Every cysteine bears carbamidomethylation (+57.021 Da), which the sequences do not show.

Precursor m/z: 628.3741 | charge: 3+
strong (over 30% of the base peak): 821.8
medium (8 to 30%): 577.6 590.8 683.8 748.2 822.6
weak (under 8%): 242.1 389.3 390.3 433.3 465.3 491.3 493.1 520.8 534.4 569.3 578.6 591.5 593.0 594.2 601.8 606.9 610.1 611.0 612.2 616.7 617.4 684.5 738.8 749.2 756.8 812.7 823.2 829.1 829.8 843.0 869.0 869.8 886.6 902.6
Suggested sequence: IKFEVLPAPTREEILK, probability 0.99
Mods: none
Formula: C88H147N21O24
Calculated mass: 1882.0928 Da
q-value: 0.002
Protein match: RNA helicase (Tb05.45E22.770, Q57Z07)
Residues: 418-433
Species: Trypanosoma brucei
Neutral mass: 1882.100 Da
Identified fragments: 389.3 = b3, 577.6 = y10^2, 590.8 = y15^3, 683.8 = y12^2, 748.2 = y13^2, 821.8 = y14^2, 869.0 = b15^2

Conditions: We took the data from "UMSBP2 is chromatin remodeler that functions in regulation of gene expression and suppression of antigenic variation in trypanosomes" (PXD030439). The sample originates from Trypanosoma brucei. Experimental condition: material: cell lysate; treatment: affinity pull-down with TbUMSBP2 bait; extract: high-salt eluate, SDS-PAGE gel band, tryptic digest. Digestion: trypsin. Spectra from LTQ Orbitrap, fragmentation method CID. Fragment masses are of low resolution, good to about 0.5 m/z.